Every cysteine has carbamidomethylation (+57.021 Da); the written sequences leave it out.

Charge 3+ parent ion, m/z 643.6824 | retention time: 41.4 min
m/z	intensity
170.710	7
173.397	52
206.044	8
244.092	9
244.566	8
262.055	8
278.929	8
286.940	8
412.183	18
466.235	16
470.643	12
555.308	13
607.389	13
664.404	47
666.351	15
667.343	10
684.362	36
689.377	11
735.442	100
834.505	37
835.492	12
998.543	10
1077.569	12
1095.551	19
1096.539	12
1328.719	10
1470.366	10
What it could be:
1. QALELEPANEVAGYLLAK	0.90
Chemical formula: C87H141N21O28
Precursor mass error: -0.1 ppm
Cleavages seen: 6 of 17
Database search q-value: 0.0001
Taxon: Ferrimicrobium acidiphilum
Neutral mass: 1928.025 Da
Order not fixed by the main ion series: Q1-L5, P7-E10, Y14-K18
Fragment annotation: 607.389: y_5; 664.404: y_6; 735.442: y_7; 834.505: y_8; 555.308: b_5; 684.362: b_6; 1095.551: b_10; 666.351: b_6-H2O; 667.343: b_6-NH3; 244.092: internal NE; 412.183: internal EPAN

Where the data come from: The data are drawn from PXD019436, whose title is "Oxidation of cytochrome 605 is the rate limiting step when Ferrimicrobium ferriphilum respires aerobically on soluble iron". Sample: Ferrimicrobium acidiphilum DSM 19497. Recorded for this sample: run type: fraction series; strain: DSM 19497; material: cells; fraction: basic reverse phase fraction 11. Peptides were produced with trypsin as the protease. The spectra come from Orbitrap Fusion, and fragmentation was by HCD.